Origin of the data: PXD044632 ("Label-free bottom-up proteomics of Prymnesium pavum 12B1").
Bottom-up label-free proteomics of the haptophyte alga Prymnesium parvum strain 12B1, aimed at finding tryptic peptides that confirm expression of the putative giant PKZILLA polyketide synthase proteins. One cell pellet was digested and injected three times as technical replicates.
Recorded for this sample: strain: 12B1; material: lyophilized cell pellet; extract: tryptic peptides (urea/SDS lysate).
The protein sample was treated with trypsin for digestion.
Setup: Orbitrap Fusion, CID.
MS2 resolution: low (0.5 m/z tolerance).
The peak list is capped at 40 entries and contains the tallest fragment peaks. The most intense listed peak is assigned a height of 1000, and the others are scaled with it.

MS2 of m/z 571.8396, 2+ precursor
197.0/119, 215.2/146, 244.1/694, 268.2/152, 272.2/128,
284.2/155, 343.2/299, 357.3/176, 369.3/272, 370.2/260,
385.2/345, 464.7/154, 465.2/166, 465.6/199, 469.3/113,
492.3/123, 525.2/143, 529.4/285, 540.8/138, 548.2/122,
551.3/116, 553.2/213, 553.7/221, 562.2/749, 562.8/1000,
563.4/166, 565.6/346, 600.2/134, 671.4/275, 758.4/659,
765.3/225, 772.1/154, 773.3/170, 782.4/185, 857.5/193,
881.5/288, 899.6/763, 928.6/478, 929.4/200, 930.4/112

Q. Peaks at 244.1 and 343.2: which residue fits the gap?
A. Observed difference: 99.1. Matching residue: valine (V). Residue mass: 99.1.

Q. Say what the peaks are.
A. y2 = 244.1 | y3 = 343.2 | y5 = 529.4 | y7 = 671.4 | y8 = 758.4 | y9 = 857.5 | y10 = 928.6 | y10²⁺ = 464.7 | b2 = 215.2 | b4 = 385.2 | b10 = 899.6 | b3-H2O = 268.2 | b6-H2O = 525.2 | b9-H2O = 782.4 | b10-H2O = 881.5 | a4 = 357.3 | p-H2O²⁺ = 562.8

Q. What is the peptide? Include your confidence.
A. {"LTAVSAASVVPK": "almost certain, 99%"}

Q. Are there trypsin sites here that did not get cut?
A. It has none.

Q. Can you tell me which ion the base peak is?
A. m/z 562.8 is due to p-H2O²⁺, that is, the whole peptide after loss of water.

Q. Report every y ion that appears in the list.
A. y2, y3, y5, y7, y8, y9 and y10.

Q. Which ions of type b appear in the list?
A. b2, b4 and b10.